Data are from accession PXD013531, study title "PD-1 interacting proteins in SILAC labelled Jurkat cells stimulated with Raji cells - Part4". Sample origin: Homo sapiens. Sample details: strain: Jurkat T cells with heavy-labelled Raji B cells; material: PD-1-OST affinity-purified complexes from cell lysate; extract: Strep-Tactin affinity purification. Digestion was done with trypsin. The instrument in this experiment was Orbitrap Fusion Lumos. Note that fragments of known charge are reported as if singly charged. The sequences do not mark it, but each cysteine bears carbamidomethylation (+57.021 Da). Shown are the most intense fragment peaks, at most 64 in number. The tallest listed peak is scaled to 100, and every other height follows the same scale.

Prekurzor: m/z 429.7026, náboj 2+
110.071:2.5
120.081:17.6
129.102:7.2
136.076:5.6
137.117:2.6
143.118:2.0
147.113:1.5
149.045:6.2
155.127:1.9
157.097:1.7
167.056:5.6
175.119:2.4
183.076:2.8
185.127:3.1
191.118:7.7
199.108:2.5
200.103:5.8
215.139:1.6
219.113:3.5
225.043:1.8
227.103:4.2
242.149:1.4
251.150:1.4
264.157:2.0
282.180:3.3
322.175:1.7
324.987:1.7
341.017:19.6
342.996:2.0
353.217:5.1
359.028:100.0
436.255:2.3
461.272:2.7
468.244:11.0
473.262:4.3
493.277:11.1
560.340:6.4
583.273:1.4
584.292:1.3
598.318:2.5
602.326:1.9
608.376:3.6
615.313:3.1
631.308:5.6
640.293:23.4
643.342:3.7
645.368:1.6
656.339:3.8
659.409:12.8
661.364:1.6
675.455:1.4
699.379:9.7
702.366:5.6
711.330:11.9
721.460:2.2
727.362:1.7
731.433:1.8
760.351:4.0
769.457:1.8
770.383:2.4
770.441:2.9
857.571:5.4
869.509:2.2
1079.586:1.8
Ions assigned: y1 +R[Label:13C(6)15N(4)] at 185.13, y2 +P at 282.18, y4 +GP at 436.26, y5 +G at 493.28, y6 +Y at 656.34, immonium Y at 136.08
Proposed peptide: DSYGGPPR[Label:13C(6)15N(4)]
Match confidence: medium, 80%